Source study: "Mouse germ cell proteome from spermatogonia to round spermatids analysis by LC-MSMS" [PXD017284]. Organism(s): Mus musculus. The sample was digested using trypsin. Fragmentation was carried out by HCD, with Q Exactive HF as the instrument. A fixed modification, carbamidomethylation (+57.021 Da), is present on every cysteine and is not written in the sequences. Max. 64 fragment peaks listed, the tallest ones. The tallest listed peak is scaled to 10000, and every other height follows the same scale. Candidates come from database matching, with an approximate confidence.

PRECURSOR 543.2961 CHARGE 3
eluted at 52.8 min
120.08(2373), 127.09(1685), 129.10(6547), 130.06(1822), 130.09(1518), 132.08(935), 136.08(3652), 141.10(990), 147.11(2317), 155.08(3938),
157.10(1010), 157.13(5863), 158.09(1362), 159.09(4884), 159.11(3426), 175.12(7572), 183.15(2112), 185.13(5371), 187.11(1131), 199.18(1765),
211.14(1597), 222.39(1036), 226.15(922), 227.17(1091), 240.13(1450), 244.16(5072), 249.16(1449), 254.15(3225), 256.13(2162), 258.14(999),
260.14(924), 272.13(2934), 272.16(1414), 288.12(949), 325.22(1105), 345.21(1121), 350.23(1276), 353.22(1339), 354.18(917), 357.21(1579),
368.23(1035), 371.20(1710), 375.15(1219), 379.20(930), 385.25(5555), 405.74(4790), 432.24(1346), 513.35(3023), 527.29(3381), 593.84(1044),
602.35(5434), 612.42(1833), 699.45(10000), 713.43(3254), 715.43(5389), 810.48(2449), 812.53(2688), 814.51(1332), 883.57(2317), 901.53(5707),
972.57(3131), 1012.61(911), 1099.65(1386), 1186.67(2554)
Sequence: PGTWSSEAISVKPLR
Confidence: near certain
Theoretical neutral mass: 1626.8730 Da
Precursor error: -4.0 ppm
Explained intensity: 38%
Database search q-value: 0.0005
Protein: RNA helicase Mov10l1 (Mov10l1, Q99MV5)
Protein positions: 114-128
Taxon: Mus musculus
Observed mass: 1626.866 Da
What each peak is: 175.12 y1, 385.25 y3, 513.35 y4, 612.42 y5, 699.45 y6, 350.23 y6²⁺, 812.53 y7, 883.57 y8, 1012.61 y9, 1099.65 y10, 1186.67 y11, 593.84 y11²⁺, 155.08 b2, 256.13 b3, 158.09 y1-NH3, 368.23 y3-NH3, 127.09 a2, 254.15 internal AIS-H2O, 272.16 internal AIS, 325.22 internal VKP, 375.15 internal SSEA, 159.09 imm(W)